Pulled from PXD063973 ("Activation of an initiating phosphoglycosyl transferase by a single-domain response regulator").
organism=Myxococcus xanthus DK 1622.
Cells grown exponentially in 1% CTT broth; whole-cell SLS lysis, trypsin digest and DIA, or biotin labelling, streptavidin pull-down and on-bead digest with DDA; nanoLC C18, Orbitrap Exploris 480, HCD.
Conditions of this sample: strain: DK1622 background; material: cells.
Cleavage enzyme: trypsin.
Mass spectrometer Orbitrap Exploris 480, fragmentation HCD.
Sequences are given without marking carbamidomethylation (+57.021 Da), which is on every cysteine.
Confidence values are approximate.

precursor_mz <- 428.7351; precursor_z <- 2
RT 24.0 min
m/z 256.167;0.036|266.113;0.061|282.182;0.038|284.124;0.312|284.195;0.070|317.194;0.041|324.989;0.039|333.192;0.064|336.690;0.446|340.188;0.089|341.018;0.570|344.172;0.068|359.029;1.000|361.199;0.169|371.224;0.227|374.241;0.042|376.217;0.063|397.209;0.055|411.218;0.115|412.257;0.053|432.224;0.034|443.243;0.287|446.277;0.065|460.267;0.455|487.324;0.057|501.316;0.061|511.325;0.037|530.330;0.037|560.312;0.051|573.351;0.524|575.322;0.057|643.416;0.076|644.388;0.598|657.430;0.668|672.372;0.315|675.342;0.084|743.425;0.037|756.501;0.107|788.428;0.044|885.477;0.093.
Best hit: DPALVWR
Certainty: 0.90
Mods: none
Calculated monoisotopic mass: 855.4603 Da
Bond coverage: 5 of 6
Taxon: Myxococcus xanthus
Precursor neutral mass: 855.456 Da
Order taken from the database: W6-R7
Fragment annotation:
361.20 → y2
460.27 → y3
573.35 → y4
644.39 → y5
371.22 → y6^2
284.12 → b3
397.21 → b4
344.17 → y2-NH3
443.24 → y3-NH3
266.11 → b3-H2O
282.18 → int. PAL
Looks chimeric with: ILGIPLDKDAAR, 3+, precursor 427.92. Ions: b3 284.20, y3 317.19, y5 560.31, y6 675.34, y7 788.43, y8 885.48